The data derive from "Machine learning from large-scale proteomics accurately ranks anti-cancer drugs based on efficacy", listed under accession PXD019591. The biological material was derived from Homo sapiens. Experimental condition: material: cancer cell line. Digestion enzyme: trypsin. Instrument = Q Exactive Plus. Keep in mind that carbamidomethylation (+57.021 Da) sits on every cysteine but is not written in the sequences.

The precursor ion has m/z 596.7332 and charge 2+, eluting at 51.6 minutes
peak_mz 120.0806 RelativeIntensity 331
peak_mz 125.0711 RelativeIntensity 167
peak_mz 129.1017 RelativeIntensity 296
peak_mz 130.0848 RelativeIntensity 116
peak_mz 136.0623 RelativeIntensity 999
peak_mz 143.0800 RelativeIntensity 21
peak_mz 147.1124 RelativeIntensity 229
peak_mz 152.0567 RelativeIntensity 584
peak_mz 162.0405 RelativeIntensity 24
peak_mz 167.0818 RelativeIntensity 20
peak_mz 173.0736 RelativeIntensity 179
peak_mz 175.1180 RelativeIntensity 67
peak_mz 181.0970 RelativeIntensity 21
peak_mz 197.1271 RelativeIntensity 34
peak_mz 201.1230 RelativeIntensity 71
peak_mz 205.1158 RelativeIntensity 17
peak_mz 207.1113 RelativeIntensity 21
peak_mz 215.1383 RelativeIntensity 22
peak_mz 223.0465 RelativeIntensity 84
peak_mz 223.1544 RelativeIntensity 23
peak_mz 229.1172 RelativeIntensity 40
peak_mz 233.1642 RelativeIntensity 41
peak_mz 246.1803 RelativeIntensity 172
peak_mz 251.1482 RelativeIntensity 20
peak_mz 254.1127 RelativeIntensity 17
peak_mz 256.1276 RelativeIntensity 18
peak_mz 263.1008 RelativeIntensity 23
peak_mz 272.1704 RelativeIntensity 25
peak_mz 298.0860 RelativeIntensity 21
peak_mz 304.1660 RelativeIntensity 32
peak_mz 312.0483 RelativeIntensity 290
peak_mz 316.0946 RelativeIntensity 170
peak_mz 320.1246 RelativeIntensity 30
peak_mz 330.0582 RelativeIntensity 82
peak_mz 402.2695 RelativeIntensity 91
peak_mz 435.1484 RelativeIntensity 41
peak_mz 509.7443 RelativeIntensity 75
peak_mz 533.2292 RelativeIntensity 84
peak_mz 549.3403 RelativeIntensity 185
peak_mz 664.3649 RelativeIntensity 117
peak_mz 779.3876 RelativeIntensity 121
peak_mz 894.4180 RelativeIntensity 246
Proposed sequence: S[+79.9663]MDDDFGVVK (confident, 99%)
PTMs: phosphorylation on S1
Elemental formula: C47H74N11O21PS
Mass error: -0.0 ppm
Bonds covered: 7 of 9
Protein: Segment polarity protein dishevelled homolog DVL-3 (DVL3, Q92997)
Protein positions: 48-57
Fragment ions:
peak_mz 120.0806 RelativeIntensity 331 ion imm(F)
peak_mz 125.0711 RelativeIntensity 167 ion ?
peak_mz 129.1017 RelativeIntensity 296 ion y1-H2O
peak_mz 130.0848 RelativeIntensity 116 ion y1-NH3
peak_mz 136.0623 RelativeIntensity 999 ion ?
peak_mz 143.0800 RelativeIntensity 21 ion ?
peak_mz 147.1124 RelativeIntensity 229 ion y1
peak_mz 152.0567 RelativeIntensity 584 ion ?
peak_mz 162.0405 RelativeIntensity 24 ion ?
peak_mz 167.0818 RelativeIntensity 20 ion ?
peak_mz 173.0736 RelativeIntensity 179 ion ?
peak_mz 175.1180 RelativeIntensity 67 ion ?
peak_mz 181.0970 RelativeIntensity 21 ion ?
peak_mz 197.1271 RelativeIntensity 34 ion ?
peak_mz 201.1230 RelativeIntensity 71 ion ?
peak_mz 205.1158 RelativeIntensity 17 ion ?
peak_mz 207.1113 RelativeIntensity 21 ion ?
peak_mz 215.1383 RelativeIntensity 22 ion ?
peak_mz 223.0465 RelativeIntensity 84 ion ?
peak_mz 223.1544 RelativeIntensity 23 ion ?
peak_mz 229.1172 RelativeIntensity 40 ion ?
peak_mz 233.1642 RelativeIntensity 41 ion ?
peak_mz 246.1803 RelativeIntensity 172 ion y2
peak_mz 251.1482 RelativeIntensity 20 ion ?
peak_mz 254.1127 RelativeIntensity 17 ion ?
peak_mz 256.1276 RelativeIntensity 18 ion ?
peak_mz 263.1008 RelativeIntensity 23 ion ?
peak_mz 272.1704 RelativeIntensity 25 ion ?
peak_mz 298.0860 RelativeIntensity 21 ion ?
peak_mz 304.1660 RelativeIntensity 32 ion int(FGV)
peak_mz 312.0483 RelativeIntensity 290 ion ?
peak_mz 316.0946 RelativeIntensity 170 ion b3-H3PO4
peak_mz 320.1246 RelativeIntensity 30 ion int(DFG)
peak_mz 330.0582 RelativeIntensity 82 ion ?
peak_mz 402.2695 RelativeIntensity 91 ion y4
peak_mz 435.1484 RelativeIntensity 41 ion int(DDFG)
peak_mz 509.7443 RelativeIntensity 75 ion ?
peak_mz 533.2292 RelativeIntensity 84 ion ?
peak_mz 549.3403 RelativeIntensity 185 ion y5
peak_mz 664.3649 RelativeIntensity 117 ion y6
peak_mz 779.3876 RelativeIntensity 121 ion y7
peak_mz 894.4180 RelativeIntensity 246 ion y8